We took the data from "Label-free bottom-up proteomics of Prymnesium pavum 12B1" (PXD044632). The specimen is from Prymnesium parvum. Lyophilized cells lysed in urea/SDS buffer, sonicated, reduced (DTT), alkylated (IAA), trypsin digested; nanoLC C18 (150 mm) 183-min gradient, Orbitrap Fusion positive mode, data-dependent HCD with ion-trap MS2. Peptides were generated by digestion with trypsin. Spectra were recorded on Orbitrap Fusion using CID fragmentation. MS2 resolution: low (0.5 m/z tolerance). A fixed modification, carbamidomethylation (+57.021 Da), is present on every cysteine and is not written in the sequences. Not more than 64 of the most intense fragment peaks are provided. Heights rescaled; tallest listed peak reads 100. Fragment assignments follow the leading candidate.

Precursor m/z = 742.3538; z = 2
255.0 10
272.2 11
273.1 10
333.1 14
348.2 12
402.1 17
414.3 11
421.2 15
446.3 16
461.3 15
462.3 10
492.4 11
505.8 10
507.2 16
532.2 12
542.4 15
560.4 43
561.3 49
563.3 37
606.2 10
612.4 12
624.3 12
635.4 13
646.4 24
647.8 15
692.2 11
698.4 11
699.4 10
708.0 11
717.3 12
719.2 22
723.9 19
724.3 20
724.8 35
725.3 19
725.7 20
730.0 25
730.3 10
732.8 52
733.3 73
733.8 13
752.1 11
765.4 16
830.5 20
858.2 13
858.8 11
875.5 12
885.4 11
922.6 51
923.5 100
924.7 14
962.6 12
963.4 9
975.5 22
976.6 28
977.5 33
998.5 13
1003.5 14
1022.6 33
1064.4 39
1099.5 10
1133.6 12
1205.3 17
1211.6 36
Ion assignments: y3 +ADK at 333.1, y4 +L at 446.3, y6 +AE at 646.4, y7 +A at 717.3, y8 +L at 830.5, y9 +M[Oxidation] at 977.5, y10 +S at 1064.4, y11 +F at 1211.6, b5 at 507.2, b11-H2O at 1133.6, p-H2O²⁺ at 733.3
First choice: NGTFSM[Oxidation]LAAELADK
Probability: 99%
Theoretical neutral mass: 1482.7024 Da; Error: -6.3 ppm; Explained intensity: 22%; Cleavages seen: 8 of 13; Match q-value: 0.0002; Organism: Prymnesium parvum; Precursor neutral mass: 1482.693 Da; Stretches of unproven order: N1-T3, A9-E10, A12-K14